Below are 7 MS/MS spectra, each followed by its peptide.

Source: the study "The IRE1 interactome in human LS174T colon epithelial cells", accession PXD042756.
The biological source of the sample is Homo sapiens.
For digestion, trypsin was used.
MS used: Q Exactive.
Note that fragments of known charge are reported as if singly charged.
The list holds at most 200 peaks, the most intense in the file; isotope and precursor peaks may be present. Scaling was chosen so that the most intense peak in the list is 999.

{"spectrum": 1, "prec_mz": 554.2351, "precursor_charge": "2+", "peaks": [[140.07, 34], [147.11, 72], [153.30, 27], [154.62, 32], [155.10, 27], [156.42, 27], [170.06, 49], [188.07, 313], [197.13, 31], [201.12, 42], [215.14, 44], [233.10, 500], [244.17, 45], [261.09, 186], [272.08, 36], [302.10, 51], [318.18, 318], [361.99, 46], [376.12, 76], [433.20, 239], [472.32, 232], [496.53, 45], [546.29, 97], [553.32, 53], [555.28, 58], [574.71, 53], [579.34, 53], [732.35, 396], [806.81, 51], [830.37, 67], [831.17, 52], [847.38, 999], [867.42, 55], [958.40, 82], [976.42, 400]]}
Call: MEDGEIDGNK, probability 99%
Chemical formula: C43H70N12O20S; Error: +0.6 ppm
Ion assignments:
- 147.11: y1
- 318.18: y3
- 433.20: y4
- 546.29: y5
- 732.35: y7
- 847.38: y8
- 976.42: y9
- 261.09: b2
- 376.12: b3
- 958.40: y9-H2O
- 233.10: a2
- 302.10: int. EDG

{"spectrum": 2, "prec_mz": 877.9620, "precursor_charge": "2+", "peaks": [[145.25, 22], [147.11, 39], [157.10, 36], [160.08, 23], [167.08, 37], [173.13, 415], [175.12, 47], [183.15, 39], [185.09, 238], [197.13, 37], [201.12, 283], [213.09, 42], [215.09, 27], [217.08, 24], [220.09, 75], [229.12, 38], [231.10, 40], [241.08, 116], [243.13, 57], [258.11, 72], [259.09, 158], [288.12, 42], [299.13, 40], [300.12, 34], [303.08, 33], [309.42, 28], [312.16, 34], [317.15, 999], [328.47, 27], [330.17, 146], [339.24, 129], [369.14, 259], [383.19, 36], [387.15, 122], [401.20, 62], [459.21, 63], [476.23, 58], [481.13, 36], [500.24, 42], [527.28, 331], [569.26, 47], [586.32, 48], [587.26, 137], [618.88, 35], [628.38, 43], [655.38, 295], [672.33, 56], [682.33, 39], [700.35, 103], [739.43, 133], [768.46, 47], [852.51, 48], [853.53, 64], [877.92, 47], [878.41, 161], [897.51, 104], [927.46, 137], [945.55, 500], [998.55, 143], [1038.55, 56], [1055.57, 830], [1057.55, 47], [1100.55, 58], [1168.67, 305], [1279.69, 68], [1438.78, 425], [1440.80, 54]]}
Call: SIEEQLGTEIKPIPSN, probability 99%
Chemical formula: C76H127N19O28; Error: -0.2 ppm
Ion assignments:
- 220.09: y2
- 317.15: y3
- 527.28: y5
- 655.38: y6
- 768.46: y7
- 897.51: y8
- 998.55: y9
- 1055.57: y10
- 1168.67: y11
- 201.12: b2
- 330.17: b3
- 459.21: b4
- 587.26: b5
- 700.35: b6
- 1100.55: b10
- 1438.78: b13
- 299.13: y3-H2O
- 300.12: y3-NH3
- 1038.55: y10-NH3
- 1279.69: y12-NH3
- 312.16: b3-H2O
- 569.26: b5-H2O
- 682.33: b6-H2O
- 173.13: a2
- 157.10: int. PS-CO
- 167.08: int. PS-H2O
- 185.09: int. PS
- 213.09: int. TE-H2O
- 231.10: int. TE
- 241.08: int. EE-H2O
- 243.13: int. IE
- 258.11: int. EQ
- 259.09: int. EE
- 288.12: int. GTE
- 339.24: int. IKP
- 369.14: int. EEQ-H2O
- 387.15: int. EEQ
- 401.20: int. LGTE
- 500.24: int. IEEQ

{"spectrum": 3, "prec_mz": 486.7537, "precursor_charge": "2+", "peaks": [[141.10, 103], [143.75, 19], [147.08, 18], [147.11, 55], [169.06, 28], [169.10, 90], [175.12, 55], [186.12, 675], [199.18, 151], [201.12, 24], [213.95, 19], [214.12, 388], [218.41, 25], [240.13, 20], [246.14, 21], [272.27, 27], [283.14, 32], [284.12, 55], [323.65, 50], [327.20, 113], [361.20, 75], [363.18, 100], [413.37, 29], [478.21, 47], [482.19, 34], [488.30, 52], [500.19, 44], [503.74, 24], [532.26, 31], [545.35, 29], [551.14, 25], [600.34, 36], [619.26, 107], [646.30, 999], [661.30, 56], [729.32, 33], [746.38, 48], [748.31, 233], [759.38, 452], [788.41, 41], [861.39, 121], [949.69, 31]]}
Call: NVIPADSEK, probability 98%
Chemical formula: C41H69N11O16; Error: +0.5 ppm
Ion assignments:
- 147.11: y1
- 363.18: y3
- 478.21: y4
- 646.30: y6
- 323.65: y6++
- 759.38: y7
- 214.12: b2
- 327.20: b3
- 186.12: a2
- 141.10: int. PA-CO
- 169.10: int. PA
- 284.12: int. PAD
- 500.19: int. PADSE

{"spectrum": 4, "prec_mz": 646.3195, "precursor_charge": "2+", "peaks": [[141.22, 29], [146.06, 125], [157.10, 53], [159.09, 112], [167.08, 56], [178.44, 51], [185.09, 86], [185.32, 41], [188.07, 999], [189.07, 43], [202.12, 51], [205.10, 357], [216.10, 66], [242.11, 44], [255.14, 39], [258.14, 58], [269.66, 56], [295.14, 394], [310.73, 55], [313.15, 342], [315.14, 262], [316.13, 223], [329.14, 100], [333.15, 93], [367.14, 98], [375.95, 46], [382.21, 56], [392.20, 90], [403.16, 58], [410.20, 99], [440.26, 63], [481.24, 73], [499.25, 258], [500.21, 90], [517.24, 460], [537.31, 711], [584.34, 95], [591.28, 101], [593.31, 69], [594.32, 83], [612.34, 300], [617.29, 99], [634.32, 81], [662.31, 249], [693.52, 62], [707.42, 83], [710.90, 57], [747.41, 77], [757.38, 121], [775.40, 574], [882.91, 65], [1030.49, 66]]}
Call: YPSGSVALPSQW, probability 90%
Chemical formula: C60H86N14O18; Error: -0.0 ppm
Ion assignments:
- 205.10: y1
- 333.15: y2
- 517.24: y4
- 591.28: b6
- 662.31: b7
- 775.40: b8
- 315.14: y2-H2O
- 316.13: y2-NH3
- 403.16: y3-NH3
- 500.21: y4-NH3
- 757.38: b8-H2O
- 634.32: a7
- 747.41: a8
- 242.11: int. PSG
- 258.14: int. SVA
- 295.14: int. PSQ-H2O
- 313.15: int. PSQ
- 329.14: int. PSGS
- 499.25: int. PSGSVA
- 159.09: imm(W)

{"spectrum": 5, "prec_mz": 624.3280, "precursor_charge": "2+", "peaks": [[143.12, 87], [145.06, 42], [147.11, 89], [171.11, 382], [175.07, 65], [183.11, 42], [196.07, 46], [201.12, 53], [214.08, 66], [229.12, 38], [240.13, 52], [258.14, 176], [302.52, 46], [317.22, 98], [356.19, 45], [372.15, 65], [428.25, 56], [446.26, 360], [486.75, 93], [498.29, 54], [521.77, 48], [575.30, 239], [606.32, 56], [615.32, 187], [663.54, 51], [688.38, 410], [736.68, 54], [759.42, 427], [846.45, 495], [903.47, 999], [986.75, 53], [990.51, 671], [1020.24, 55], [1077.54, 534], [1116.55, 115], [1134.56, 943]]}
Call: LGSSGSALEEGIK, probability 99%
Chemical formula: C52H90N14O21; Error: +0.8 ppm
Ion assignments:
- 147.11: y1
- 317.22: y3
- 446.26: y4
- 575.30: y5
- 688.38: y6
- 759.42: y7
- 846.45: y8
- 903.47: y9
- 990.51: y10
- 1077.54: y11
- 1134.56: y12
- 171.11: b2
- 258.14: b3
- 428.25: y4-H2O
- 486.75: y10-H2O++
- 1116.55: y12-H2O
- 240.13: b3-H2O
- 143.12: a2
- 615.32: parent-H2O++
- 145.06: int. GS
- 175.07: int. SS

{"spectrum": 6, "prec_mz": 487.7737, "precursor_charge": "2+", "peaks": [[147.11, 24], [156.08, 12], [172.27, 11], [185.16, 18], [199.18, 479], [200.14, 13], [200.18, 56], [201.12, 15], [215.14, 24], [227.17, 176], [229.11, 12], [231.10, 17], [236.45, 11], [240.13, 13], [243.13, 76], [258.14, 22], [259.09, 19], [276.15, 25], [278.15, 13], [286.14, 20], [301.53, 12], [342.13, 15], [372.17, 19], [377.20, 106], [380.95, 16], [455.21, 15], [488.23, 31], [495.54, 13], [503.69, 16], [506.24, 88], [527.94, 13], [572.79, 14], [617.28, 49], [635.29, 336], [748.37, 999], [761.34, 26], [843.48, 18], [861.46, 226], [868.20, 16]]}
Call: LLIEETEK, probability 95%
Chemical formula: C43H75N9O16; Error: -0.3 ppm
Ion assignments:
- 147.11: y1
- 276.15: y2
- 377.20: y3
- 506.24: y4
- 635.29: y5
- 748.37: y6
- 861.46: y7
- 227.17: b2
- 258.14: y2-H2O
- 488.23: y4-H2O
- 617.28: y5-H2O
- 199.18: a2
- 215.14: int. IE-CO
- 231.10: int. ET
- 243.13: int. IE
- 259.09: int. EE
- 372.17: int. IEE
- 200.18: a2 isotope

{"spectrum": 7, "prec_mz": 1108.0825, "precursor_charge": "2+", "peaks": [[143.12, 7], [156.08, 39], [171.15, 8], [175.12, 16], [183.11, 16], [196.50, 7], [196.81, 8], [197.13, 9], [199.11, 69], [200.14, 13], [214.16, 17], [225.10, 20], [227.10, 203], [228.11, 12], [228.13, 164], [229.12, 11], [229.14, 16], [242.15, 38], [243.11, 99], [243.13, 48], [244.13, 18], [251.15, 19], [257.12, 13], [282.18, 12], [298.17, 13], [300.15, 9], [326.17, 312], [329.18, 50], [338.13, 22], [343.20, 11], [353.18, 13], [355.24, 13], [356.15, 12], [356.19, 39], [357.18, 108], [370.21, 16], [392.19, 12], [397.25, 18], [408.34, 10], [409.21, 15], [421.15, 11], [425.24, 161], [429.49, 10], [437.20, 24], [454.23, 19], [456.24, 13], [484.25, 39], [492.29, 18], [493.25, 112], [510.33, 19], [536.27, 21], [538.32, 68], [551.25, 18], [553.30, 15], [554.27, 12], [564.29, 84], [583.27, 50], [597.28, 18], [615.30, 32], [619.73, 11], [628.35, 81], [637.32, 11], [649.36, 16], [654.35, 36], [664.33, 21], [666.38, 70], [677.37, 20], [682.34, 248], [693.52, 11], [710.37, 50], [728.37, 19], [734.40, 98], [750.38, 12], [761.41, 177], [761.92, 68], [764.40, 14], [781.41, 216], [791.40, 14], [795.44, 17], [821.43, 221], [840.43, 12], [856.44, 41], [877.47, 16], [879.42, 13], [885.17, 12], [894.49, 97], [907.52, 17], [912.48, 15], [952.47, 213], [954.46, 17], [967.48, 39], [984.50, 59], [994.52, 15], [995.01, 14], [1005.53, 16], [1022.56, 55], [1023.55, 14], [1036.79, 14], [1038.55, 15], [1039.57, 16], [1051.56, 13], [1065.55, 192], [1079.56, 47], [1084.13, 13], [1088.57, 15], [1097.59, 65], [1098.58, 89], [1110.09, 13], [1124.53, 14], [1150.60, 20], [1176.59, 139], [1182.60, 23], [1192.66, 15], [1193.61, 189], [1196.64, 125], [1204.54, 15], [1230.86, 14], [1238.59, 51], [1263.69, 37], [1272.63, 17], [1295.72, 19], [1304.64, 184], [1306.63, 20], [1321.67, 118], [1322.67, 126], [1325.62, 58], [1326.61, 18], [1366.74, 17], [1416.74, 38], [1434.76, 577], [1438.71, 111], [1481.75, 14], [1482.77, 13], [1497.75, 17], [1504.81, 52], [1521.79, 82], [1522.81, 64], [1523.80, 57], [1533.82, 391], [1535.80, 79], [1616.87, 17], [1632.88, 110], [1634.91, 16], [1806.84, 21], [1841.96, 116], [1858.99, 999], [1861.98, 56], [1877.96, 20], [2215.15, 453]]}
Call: GGLEPEVVLQQLMSGLAHLHS, probability 99%
Chemical formula: C97H159N27O30S; Error: +1.7 ppm
Ion assignments:
- 243.11: y2
- 356.19: y3
- 493.25: y4
- 564.29: y5
- 677.37: y6
- 734.40: y7
- 821.43: y8
- 952.47: y9
- 1065.55: y10
- 1193.61: y11
- 1321.67: y12
- 1434.76: y13
- 1533.82: y14
- 1632.88: y15
- 1858.99: y17
- 994.52: y18++
- 1079.56: y20++
- 228.13: b3
- 357.18: b4
- 454.23: b5
- 583.27: b6
- 682.34: b7
- 781.41: b8
- 894.49: b9
- 1022.56: b10
- 1150.60: b11
- 1263.69: b12
- 1481.75: b14
- 225.10: y2-H2O
- 1176.59: y11-NH3
- 1304.64: y12-NH3
- 1416.74: y13-H2O
- 664.33: b7-H2O
- 1005.53: b10-NH3
- 1841.96: b18-H2O
- 200.14: a3
- 329.18: a4
- 654.35: a7
- 2215.15: parent
- 199.11: int. EP-CO
- 214.16: int. LQ-CO
- 227.10: int. EP
- 229.12: int. EV
- 242.15: int. LQ
- 243.13: int. LE
- 251.15: int. HL
- 257.12: int. QQ
- 300.15: int. GLE
- 326.17: int. PEV
- 338.13: int. EPE-H2O
- 356.15: int. EPE
- 370.21: int. LQQ
- 425.24: int. PEVV
- 538.32: int. PEVVL
- 666.38: int. PEVVLQ
- 229.14: b3 isotope
- 1322.67: y12 isotope